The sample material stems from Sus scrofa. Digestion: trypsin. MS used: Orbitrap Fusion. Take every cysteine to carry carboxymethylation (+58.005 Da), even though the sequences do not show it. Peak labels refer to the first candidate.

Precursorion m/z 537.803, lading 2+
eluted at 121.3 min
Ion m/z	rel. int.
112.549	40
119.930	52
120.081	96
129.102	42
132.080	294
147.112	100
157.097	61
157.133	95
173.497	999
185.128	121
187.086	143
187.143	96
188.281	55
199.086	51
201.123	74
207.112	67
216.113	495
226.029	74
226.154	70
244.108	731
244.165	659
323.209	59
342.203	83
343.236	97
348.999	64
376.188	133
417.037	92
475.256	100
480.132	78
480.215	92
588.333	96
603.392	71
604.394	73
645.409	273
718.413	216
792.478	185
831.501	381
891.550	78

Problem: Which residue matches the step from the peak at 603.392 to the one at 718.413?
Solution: The step is 115.021; aspartate (D) has residue mass 115.027 and matches it.

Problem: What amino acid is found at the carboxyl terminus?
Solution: K (lysine).

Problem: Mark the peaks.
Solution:
120.081 → Imm-F
129.102 → y(1)-H2O+
147.112 → y(1)+
216.113 → a(2)+
226.154 → y(2)-H2O+
244.108 → b(2)+
244.165 → y(2)+
342.203 → int(IDL)
343.236 → y(3)+
376.188 → int(DLF)
475.256 → int(DLFV)
603.392 → y(5)+
718.413 → y(6)+
831.501 → y(7)+

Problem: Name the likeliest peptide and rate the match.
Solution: GWIDLFVPK
Confidence: 0.99
Other possibilities: none close

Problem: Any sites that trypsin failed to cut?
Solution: Zero.

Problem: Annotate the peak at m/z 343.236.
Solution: The signal at m/z 343.236 is annotated y(3)+: the last 3 residues (VPK), charge 1+.

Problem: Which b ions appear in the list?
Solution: b2.